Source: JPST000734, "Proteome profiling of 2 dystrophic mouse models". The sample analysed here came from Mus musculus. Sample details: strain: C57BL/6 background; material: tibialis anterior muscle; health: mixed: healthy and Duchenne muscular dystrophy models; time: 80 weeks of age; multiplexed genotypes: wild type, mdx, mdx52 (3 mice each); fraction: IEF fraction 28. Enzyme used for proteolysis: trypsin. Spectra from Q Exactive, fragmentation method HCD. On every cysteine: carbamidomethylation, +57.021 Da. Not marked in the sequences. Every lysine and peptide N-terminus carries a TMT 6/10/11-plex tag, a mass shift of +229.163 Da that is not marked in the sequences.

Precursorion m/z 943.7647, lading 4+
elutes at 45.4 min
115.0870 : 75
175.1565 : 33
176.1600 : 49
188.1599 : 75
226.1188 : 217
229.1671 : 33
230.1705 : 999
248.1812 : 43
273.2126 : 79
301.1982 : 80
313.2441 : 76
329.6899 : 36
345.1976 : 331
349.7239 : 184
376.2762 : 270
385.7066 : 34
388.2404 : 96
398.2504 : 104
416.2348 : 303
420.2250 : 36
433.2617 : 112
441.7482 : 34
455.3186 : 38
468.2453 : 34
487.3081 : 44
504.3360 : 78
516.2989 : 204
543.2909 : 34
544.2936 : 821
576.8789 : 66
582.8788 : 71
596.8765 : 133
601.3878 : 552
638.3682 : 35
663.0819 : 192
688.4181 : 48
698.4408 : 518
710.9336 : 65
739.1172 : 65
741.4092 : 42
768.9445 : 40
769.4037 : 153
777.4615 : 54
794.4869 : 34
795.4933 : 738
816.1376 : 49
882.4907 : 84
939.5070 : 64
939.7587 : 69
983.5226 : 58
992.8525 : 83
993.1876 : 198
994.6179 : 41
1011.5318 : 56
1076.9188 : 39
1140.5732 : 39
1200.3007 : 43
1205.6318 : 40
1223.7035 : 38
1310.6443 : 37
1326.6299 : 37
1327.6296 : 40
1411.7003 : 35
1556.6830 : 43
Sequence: DAQPQLEEADDDLDSKLNYKPPPQK isolated at M+1 (80%) / DAQPQLEEADDDLDSKLN(deam)YKPPPQK (10%)
From protein: Rho GDP-dissociation inhibitor 2 (Arhgdib, Q61599)
Ions assigned for the first candidate:
226.1188,QP internal
230.1705,intact tag
301.1982,y3(2+)
345.1976,b1
349.7239,y4(2+)
376.2762,y1
388.2404,a2
398.2504,y5(2+)
416.2348,b2
420.2250,PPPQ internal
455.3186,KP internal
468.2453,PQLE internal
487.3081,y2-17
504.3360,y2
516.2989,a3
544.2936,b3
576.8789,y6(2+)
601.3878,y3
663.0819,y11(3+)
698.4408,y4
739.1172,y13(3+)
741.4092,a5
769.4037,b5
777.4615,y14(3+)
795.4933,y5
882.4907,b6
992.8525,b20(3+)
993.1876,b20(3+) 13C
1011.5318,b7
1140.5732,b8
1326.6299,b10
1327.6296,b10 13C
1556.6830,b12